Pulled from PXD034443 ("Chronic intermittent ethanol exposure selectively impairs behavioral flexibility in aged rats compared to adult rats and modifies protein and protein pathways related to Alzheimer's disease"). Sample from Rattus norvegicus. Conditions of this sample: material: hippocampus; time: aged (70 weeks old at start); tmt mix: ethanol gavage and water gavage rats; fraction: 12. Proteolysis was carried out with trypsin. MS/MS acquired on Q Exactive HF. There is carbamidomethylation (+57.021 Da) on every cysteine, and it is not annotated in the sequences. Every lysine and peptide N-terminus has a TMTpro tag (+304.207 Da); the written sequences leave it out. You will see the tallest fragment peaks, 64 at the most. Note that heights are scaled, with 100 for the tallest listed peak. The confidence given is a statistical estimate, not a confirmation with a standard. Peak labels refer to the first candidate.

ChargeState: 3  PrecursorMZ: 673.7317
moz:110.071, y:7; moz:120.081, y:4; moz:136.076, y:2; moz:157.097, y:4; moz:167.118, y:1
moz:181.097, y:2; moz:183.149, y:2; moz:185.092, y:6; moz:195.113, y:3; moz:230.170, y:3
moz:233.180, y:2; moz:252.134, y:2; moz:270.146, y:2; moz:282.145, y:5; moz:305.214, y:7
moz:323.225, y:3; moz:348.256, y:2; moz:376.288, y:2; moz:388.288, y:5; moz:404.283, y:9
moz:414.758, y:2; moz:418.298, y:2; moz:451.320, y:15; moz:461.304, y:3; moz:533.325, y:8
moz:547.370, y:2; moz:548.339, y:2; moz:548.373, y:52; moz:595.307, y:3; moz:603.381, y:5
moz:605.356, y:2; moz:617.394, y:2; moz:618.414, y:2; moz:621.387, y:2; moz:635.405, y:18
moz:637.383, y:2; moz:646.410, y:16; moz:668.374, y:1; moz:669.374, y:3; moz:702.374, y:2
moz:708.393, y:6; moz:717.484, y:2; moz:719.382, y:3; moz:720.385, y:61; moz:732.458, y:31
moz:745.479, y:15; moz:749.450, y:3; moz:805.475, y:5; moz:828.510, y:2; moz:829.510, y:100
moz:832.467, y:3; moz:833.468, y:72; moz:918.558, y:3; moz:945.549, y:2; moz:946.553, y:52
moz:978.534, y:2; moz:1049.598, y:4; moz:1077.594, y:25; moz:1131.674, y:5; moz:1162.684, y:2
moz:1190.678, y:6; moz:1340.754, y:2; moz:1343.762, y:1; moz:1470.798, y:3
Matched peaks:
829.510 y5+
833.468 b6+
720.385 b5+
548.373 y2+
946.553 b7+
732.458 y4+
1077.594 b8+
635.405 y3+
451.320 y1+
404.283 b1+
305.214 tag ion
1190.678 b9+
185.092 PS internal
805.475 a6+
282.145 PPS internal
157.097 PS-CO internal
1049.598 a8+
918.558 a7+
461.304 b2+
195.113 PP internal
548.339 b3+
617.394 y3-H2O+
702.374 b5-H2O+
376.288 a1+
605.356 b4+
1162.684 a9+
167.118 PP-CO internal
Match: VGSGDILMLPPSPK (99%)
PTMs: only the fixed ones
Monoisotopic mass: 2018.1731 Da
Matched intensity: 79%
Bonds covered: 13 of 13